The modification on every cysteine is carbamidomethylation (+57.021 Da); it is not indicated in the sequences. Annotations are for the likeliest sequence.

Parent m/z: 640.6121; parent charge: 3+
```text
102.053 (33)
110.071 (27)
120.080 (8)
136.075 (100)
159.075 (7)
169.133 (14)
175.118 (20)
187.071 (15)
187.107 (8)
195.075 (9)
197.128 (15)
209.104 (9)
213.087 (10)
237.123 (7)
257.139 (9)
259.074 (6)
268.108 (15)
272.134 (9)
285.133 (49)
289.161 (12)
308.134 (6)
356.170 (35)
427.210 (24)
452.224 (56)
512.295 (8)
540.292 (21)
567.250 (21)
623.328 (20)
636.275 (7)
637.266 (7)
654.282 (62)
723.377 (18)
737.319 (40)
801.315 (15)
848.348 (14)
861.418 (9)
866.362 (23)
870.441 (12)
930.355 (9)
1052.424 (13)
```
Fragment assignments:
| m/z | ion |
|---|---|
| 102.053 | E immonium |
| 110.071 | H immonium |
| 120.080 | F immonium |
| 136.075 | Y immonium |
| 159.075 | int(GE-CO) |
| 175.118 | y_1+ |
| 187.071 | int(GE) |
| 209.104 | int(HA) |
| 257.139 | a_2+ |
| 272.134 | y_2-NH3+ |
| 285.133 | b_2+ |
| 289.161 | y_2+ |
| 356.170 | b_3+ |
| 427.210 | b_4+ |
| 452.224 | y_3+ |
| 512.295 | a_5+ |
| 540.292 | b_5+ |
| 567.250 | y_4+ |
| 623.328 | b_6-H2O+ |
| 636.275 | y_5-H2O+ |
| 654.282 | y_5+ |
| 737.319 | y_6-CH4SO+ |
| 801.315 | y_6+ |
| 861.418 | b_8+ |
| 866.362 | y_7-CH4SO+ |
| 930.355 | y_7+ |
| 1052.424 | y_9-CH4SO+ |
First choice: FHAALTYGEEM(ox)SDYNR 99%
Modifications: oxidation on M11
Elemental formula: C83H118N22O29S
Monoisotopic mass: 1918.8156 Da
Precursor mass error: -0.6 ppm
Intensity explained: 82%
Bond coverage: 12 of 15
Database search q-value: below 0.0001
From protein: Dipeptidase (HMPREF9195_00559, A0AA87NTU3)
Location: 244-259
Residues whose order the peaks leave open: F1-H2, T6-G8

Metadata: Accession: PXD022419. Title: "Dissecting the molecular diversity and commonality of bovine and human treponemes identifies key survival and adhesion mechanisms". Recorded for this sample: material: cell pellet. enzyme=trypsin. For these measurements the instrument was Q Exactive.